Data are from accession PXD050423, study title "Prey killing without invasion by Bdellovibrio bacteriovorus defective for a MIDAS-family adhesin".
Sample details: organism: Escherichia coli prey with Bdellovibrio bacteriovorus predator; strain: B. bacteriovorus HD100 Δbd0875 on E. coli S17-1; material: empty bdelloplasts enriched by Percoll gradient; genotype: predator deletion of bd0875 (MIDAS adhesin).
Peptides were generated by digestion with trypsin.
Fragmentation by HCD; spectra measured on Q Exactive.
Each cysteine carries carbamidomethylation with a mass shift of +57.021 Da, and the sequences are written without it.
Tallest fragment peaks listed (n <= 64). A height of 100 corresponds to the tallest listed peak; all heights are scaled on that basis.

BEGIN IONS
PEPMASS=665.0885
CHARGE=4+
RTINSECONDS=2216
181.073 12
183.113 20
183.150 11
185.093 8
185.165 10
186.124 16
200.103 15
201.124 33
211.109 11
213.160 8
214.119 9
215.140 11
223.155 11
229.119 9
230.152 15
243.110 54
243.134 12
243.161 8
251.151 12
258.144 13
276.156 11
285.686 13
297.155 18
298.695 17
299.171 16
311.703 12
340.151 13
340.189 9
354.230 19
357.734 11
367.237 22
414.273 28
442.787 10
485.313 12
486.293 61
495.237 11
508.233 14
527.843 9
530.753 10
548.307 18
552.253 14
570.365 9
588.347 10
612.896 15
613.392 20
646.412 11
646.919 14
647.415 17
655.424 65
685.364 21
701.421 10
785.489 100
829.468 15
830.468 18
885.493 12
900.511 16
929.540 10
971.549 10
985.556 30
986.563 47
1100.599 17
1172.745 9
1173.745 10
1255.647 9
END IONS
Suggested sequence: no confident match